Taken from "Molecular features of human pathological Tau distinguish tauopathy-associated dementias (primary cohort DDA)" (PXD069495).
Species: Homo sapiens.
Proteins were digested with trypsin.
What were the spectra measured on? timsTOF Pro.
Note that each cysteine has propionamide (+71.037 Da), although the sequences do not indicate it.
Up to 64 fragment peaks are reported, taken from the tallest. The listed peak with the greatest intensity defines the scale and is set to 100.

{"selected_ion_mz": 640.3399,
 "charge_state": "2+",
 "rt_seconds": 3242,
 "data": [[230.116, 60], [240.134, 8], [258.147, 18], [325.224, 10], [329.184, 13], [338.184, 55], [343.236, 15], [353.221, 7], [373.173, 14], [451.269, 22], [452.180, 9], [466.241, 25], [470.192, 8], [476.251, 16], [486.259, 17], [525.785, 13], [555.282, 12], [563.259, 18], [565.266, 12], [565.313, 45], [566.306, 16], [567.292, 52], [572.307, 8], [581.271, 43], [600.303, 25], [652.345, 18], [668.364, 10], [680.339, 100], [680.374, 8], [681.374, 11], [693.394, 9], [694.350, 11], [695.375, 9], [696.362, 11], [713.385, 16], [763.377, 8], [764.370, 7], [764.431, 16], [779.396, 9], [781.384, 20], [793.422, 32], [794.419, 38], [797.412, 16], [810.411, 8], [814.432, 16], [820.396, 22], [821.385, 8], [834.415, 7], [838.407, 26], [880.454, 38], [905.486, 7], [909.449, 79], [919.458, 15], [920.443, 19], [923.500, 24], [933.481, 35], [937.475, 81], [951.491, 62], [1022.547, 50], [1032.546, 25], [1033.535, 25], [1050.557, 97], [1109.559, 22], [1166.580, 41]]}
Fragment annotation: 230.116 = y_3 | 329.184 = y_4 | 466.241 = y_5 | 567.292 = y_6 | 680.374 = y_7 | 794.419 = y_8 | 909.449 = y_9 | 1109.559 = y_11 | 555.282 = y_11^2 | 1166.580 = y_12 | 258.147 = b_3 | 486.259 = b_5 | 600.303 = b_6 | 713.385 = b_7 | 814.432 = b_8 | 951.491 = b_9 | 476.251 = b_9^2 | 1050.557 = b_10 | 525.785 = b_10^2 | 240.134 = b_3-H2O | 353.221 = b_4-H2O | 695.375 = b_7-H2O | 696.362 = b_7-NH3 | 797.412 = b_8-NH3 | 933.481 = b_9-H2O | 1032.546 = b_10-H2O | 1033.535 = b_10-NH3 | 565.313 = b_11-H2O^2 | 572.307 = a_6 | 923.500 = a_9 | 338.184 = int. THV | 373.173 = int. GSLD | 451.269 = int. ITHV
Likeliest peptide: IGSLDNITHVPGG - 99%
Modified residues: none
Molecular formula: C55H90N16O19
Error: +6.6 ppm
Explained intensity: 58%
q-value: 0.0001
Protein: Microtubule-associated protein tau (MAPT, P10636)
Position in protein: 671-683
Neutral mass: 1278.665 Da